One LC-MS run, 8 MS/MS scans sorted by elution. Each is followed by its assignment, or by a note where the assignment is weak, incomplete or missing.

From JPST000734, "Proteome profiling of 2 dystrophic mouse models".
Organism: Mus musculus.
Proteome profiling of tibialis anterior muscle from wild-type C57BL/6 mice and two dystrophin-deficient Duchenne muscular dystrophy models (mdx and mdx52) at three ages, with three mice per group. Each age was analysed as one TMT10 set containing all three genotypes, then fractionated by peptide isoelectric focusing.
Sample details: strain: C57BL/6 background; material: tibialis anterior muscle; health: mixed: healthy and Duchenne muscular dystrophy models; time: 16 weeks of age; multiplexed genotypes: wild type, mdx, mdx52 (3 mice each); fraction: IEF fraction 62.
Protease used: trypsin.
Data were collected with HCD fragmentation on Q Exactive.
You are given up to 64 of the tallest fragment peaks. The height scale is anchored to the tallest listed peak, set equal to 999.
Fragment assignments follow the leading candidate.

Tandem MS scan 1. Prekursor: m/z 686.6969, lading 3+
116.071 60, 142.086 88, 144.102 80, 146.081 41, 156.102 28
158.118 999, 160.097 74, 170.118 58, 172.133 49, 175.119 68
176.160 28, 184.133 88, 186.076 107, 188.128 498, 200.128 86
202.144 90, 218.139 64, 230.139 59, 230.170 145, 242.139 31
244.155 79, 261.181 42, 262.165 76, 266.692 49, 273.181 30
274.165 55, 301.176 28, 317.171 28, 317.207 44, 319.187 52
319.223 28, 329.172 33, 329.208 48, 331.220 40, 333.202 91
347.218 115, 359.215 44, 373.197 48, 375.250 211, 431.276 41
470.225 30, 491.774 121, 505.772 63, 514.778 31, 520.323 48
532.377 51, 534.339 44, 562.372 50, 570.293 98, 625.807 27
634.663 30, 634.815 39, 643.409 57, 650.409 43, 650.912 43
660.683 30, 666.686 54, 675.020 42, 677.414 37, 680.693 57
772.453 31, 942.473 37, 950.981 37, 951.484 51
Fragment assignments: y1 at 175.119; tag ion at 230.170; y2²⁺ at 266.692; a1 at 331.220; b1 at 359.215; y2 at 532.377; b5²⁺ at 570.293; b6-H2O²⁺ at 625.807; b6²⁺ at 634.815; y3-H2O at 643.409; prec-H2O³⁺ at 680.693; y4-H2O at 772.453
Suggested sequence: [TMT6plex]-EQQK[TMT6plex]EEEEK[TMT6plex]R + a calcium ion in place of two protons (+37.947 Da) (site open), possible

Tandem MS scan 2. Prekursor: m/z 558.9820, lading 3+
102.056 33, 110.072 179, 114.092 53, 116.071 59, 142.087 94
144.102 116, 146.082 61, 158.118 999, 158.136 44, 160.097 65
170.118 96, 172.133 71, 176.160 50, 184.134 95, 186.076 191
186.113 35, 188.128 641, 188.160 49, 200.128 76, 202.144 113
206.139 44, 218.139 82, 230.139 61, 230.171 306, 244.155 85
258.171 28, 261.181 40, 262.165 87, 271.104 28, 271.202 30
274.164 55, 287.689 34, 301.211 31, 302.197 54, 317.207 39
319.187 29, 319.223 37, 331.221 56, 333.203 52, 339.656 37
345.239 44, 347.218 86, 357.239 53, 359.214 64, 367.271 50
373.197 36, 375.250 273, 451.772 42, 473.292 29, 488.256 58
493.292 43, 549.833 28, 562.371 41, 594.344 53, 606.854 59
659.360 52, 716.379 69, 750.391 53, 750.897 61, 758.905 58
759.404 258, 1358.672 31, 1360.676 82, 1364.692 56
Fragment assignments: Imm-E at 102.056; tag ion at 230.171; a1 at 331.221; b1 at 359.214; y2 at 473.292; b2 at 488.256; y7²⁺ at 594.344; y4 at 659.360; y5 at 716.379
Suggested sequence: [TMT6plex]-EENK[TMT6plex]GGED[Dehydrated]K[TMT6plex], possible

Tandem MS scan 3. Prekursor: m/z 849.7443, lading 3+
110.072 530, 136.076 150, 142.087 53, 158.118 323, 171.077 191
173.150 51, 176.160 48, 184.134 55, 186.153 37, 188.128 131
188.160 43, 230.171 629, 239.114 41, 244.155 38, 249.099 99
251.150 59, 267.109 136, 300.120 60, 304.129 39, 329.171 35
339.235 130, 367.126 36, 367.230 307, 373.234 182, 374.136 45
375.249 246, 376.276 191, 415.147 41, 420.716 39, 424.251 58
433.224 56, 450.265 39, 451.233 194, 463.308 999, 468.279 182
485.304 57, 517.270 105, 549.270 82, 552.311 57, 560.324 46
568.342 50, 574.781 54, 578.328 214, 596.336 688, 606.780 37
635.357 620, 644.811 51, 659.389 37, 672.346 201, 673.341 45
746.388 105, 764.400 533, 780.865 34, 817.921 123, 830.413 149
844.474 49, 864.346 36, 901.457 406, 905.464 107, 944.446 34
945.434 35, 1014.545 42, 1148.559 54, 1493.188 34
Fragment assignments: Imm-H at 110.072; Imm-Y at 136.076; tag ion at 230.171; int(HE-CO) at 239.114; int(HE-H2O) at 249.099; int(LH) at 251.150; int(HE) at 267.109; a1 at 339.235; b1 at 367.230; int(PM[Oxidation]E) at 374.136; y1 at 376.276; b5²⁺ at 420.716; b2-H2O at 450.265; y6²⁺ at 451.233; y2 at 463.308; b2 at 468.279; b7²⁺ at 549.270; y3-H2O at 560.324; a3 at 568.342; b3 at 596.336; b8²⁺ at 606.780; y4 at 635.357; y5-H2O at 746.388; y5 at 764.400; y6 at 901.457; b6-CH4SO at 905.464; y7 at 1014.545; b8-CH4SO at 1148.559
Suggested sequence: [TMT6plex]-HTQPM[Oxidation]EQN[Deamidated]GTYLHEGDSK[TMT6plex], probable

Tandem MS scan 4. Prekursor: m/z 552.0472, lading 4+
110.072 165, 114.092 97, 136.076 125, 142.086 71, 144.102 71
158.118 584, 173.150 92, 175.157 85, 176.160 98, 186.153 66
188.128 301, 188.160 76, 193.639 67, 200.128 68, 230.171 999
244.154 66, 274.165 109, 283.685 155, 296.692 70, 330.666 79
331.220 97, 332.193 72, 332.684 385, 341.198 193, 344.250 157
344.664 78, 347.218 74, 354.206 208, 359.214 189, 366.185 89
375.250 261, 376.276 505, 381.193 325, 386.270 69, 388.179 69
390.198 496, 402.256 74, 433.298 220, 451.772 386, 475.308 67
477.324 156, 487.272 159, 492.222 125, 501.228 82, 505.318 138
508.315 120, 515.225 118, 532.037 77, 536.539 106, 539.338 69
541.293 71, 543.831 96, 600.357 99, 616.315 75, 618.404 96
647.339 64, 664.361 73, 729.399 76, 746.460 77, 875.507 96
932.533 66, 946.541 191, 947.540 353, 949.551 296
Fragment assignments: Imm-Y at 136.076; b1²⁺ at 193.639; tag ion at 230.171; b3²⁺ at 332.684; y1 at 376.276; b4-H2O²⁺ at 381.193; b1 at 386.270; b4²⁺ at 390.198; y4²⁺ at 475.308; y2 at 477.324; b6²⁺ at 515.225; y5²⁺ at 539.338; b3-NH3 at 647.339; b3 at 664.361
Suggested sequence: [TMT6plex]-RYDDPEVQK[TMT6plex]DTK[TMT6plex] + an aluminium ion in place of three protons (+23.958 Da) (site open), probable

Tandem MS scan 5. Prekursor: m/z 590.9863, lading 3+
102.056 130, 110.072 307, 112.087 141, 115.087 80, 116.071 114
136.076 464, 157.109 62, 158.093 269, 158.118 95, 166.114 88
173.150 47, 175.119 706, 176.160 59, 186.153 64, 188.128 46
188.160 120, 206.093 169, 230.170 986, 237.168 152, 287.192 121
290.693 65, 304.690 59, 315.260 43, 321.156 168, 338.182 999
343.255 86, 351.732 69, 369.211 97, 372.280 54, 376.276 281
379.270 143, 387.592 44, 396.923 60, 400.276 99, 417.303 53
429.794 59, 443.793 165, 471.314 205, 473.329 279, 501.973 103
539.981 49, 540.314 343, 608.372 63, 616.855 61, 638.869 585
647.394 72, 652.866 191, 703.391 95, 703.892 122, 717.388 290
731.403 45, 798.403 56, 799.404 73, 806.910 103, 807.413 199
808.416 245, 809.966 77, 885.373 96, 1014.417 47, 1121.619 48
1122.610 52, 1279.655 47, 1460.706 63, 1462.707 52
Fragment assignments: Imm-E at 102.056; Imm-R-NH3 at 112.087; Imm-Y at 136.076; y1-H2O at 157.109; y1-NH3 at 158.093; y1 at 175.119; tag ion at 230.170; b1 at 287.192; y2-NH3 at 321.156; y2 at 338.182; a2 at 372.280; b3²⁺ at 379.270; b2 at 400.276; b4²⁺ at 443.793; b8²⁺ at 652.866; b9²⁺ at 717.388; y7 at 885.373; y8 at 1014.417
Suggested sequence: [TMT6plex]-GLK[TMT6plex]EGD[Dehydrated]TYEYR, likely or [TMT6plex]-GLK[TMT6plex]EGDT[Dehydrated]YEYR, unlikely
Same sequence; the site is what is uncertain.

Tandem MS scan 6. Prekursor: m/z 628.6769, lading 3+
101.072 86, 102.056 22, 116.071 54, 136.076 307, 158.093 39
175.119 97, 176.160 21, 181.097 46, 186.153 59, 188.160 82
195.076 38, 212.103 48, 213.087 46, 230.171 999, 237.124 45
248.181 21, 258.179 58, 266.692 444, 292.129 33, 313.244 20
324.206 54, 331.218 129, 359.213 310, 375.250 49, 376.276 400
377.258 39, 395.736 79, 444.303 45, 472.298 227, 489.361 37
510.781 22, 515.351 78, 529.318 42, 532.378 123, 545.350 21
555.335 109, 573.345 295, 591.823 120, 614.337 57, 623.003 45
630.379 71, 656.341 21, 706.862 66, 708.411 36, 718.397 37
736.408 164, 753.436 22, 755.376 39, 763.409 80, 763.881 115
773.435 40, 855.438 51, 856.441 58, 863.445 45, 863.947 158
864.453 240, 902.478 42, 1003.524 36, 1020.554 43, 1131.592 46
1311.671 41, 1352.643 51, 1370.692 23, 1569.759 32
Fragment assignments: Imm-Q at 101.072; Imm-E at 102.056; Imm-Y at 136.076; tag ion at 230.171; y2-NH3²⁺ at 258.179; y2²⁺ at 266.692; int(YQ) at 292.129; y3²⁺ at 324.206; a1 at 331.218; b1 at 359.213; y1 at 376.276; y4²⁺ at 395.736; a2 at 444.303; b2 at 472.298; y6²⁺ at 510.781; y2-NH3 at 515.351; y2 at 532.378; a3 at 545.350; b3-H2O at 555.335; b3 at 573.345; prec-NH3³⁺ at 623.003; y3-NH3 at 630.379; y8²⁺ at 656.341; y9²⁺ at 706.862; a4 at 708.411; b4-H2O at 718.397; b4 at 736.408; y10²⁺ at 763.409; y4-NH3 at 773.435; y6-NH3 at 1003.524; y6 at 1020.554; y7-NH3 at 1131.592; y8 at 1311.671; b9 at 1352.643
Suggested sequence: [TMT6plex]-ELTYQSE[Methyl]E[Methyl]DRK[TMT6plex], probable

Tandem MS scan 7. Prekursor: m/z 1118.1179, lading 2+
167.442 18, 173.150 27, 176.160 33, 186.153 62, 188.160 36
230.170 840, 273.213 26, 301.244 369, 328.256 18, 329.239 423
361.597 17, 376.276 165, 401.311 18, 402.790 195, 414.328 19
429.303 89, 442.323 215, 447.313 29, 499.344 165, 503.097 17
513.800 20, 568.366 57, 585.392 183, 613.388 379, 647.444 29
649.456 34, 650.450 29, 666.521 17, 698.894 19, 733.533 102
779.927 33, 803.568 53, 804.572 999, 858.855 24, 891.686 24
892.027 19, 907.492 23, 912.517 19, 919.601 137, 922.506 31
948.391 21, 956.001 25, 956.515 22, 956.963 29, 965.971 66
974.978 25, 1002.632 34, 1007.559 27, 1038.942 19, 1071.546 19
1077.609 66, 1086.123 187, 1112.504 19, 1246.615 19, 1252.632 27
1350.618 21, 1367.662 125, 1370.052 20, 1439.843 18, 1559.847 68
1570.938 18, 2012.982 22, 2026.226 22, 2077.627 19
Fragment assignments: tag ion at 230.170; a1 at 301.244; b1 at 329.239; y1 at 376.276; int(AK[TMT6plex]-CO) at 401.311; a2 at 414.328; int(AK[TMT6plex]) at 429.303; b2 at 442.323; b3 at 499.344; a4 at 585.392; b4 at 613.388; y2 at 733.533; y3 at 804.572; y4 at 919.601; y5-CH4SO at 1002.632; prec-CH4SO²⁺ at 1086.123; b10-CH4SO at 1252.632; b11-CH4SO at 1367.662
Suggested sequence: [TMT6plex]-VLGNPSNEEM[Oxidation]N[Deamidated]AK[TMT6plex]K[TMT6plex], probable

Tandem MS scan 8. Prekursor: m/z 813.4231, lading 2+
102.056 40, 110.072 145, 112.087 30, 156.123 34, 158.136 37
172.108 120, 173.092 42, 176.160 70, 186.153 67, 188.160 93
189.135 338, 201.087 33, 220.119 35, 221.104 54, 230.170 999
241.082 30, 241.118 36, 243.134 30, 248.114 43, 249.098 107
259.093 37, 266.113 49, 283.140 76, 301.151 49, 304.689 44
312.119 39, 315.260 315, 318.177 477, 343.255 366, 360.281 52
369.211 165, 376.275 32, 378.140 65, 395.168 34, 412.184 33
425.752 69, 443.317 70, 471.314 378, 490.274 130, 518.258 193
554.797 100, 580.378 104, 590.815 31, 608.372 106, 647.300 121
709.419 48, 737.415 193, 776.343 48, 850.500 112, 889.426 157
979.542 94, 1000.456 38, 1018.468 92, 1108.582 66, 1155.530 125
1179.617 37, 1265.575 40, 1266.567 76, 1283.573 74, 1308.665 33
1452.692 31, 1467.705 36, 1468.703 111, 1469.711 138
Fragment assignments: Imm-E at 102.056; Imm-H at 110.072; y1-NH3 at 172.108; int(EA-CO) at 173.092; y1 at 189.135; int(EA) at 201.087; tag ion at 230.170; int(EE-H2O) at 241.082; int(EL) at 243.134; int(EE) at 259.093; y2-NH3 at 301.151; a1 at 315.260; y2 at 318.177; b1 at 343.255; int(QHE) at 395.168; b5²⁺ at 425.752; a2 at 443.317; b2 at 471.314; b6²⁺ at 490.274; y4 at 518.258; b7²⁺ at 554.797; a3 at 580.378; b3 at 608.372; y5 at 647.300; a4 at 709.419; b4 at 737.415; y6 at 776.343; b5 at 850.500; y7 at 889.426; b6 at 979.542; y8-H2O at 1000.456; y8 at 1018.468; b7 at 1108.582; y9 at 1155.530; b8 at 1179.617; y10-H2O at 1265.575; y10-NH3 at 1266.567; b9 at 1308.665
Suggested sequence: [TMT6plex]-IQHELEEAEER[Methyl], possible or [TMT6plex]-LQHELEEAEER[Methyl], possible or [TMT6plex]-IQHELEEAEE[Methyl]R, unlikely